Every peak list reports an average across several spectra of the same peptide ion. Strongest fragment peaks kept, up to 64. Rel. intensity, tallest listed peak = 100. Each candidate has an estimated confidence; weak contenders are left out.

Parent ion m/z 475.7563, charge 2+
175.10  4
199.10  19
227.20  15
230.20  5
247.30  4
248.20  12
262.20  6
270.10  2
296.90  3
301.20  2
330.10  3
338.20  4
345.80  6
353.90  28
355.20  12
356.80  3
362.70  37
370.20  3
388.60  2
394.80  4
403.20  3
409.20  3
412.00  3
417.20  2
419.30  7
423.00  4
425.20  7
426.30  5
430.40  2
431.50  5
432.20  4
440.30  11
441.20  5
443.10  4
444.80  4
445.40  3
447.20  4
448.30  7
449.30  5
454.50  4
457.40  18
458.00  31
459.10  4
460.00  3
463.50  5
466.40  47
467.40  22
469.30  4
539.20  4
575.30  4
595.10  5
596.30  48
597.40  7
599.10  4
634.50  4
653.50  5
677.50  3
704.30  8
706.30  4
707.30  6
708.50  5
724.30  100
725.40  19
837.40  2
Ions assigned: [(175.10, "y1"), (199.10, "a2"), (227.20, "b2"), (353.90, "y6-H2O^2"), (355.20, "b3"), (362.70, "y6^2"), (425.20, "y3"), (466.40, "precursor-H2O^2"), (539.20, "y4"), (596.30, "y5"), (597.40, "y5 M+1"), (706.30, "y6-H2O"), (707.30, "y6-NH3"), (724.30, "y6"), (725.40, "y6 M+1"), (837.40, "y7")]
Peptide call: LIQGNSYR - 99%
Modifications: none
Elemental formula: C41H67N13O13
Calculated mass: 949.4981 Da
Share of listed intensity explained: 57%
Cleavages seen: 6 of 7
Organism: Schizosaccharomyces pombe
Stretches of unproven order: S6-Y7

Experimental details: Organism of origin: Schizosaccharomyces pombe. Frag. method: CID. Low-resolution MS/MS; allow 0.5 m/z on fragment masses.